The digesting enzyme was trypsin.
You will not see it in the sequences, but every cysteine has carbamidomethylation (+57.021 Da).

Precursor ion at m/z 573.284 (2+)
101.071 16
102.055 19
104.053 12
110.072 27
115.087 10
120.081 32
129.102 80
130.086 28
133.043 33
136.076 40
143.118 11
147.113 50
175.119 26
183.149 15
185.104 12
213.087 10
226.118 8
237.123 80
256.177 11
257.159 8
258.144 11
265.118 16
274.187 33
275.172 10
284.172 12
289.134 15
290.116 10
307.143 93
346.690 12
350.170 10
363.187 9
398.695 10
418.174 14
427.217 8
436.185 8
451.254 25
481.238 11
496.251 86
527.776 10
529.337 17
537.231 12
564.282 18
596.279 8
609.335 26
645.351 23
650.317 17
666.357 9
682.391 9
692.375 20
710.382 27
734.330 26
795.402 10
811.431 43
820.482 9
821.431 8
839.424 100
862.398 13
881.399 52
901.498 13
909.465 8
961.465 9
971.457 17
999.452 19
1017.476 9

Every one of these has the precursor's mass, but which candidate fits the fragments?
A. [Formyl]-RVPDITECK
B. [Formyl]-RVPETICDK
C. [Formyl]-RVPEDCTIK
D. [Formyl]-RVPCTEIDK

It is A, [Formyl]-RVPDITECK.

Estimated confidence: 0.90
Identified fragments: {"147.11": "y1", "307.14": "y2", "436.19": "y3", "537.23": "y4", "650.32": "y5", "862.40": "y7", "961.47": "y8", "481.24": "y8++", "185.10": "b1", "284.17": "b2", "496.25": "b4", "609.34": "b5", "710.38": "b6", "839.42": "b7", "999.45": "b8", "129.10": "y1-H2O", "130.09": "y1-NH3", "289.13": "y2-H2O", "290.12": "y2-NH3", "418.17": "y3-H2O", "692.38": "b6-H2O", "346.69": "b6-H2O++", "256.18": "a2", "682.39": "a6", "811.43": "a7", "971.46": "a8", "564.28": "precursor-H2O++", "213.09": "int. PD", "427.22": "int. PDIT", "102.06": "imm E", "133.04": "imm C(cam)"}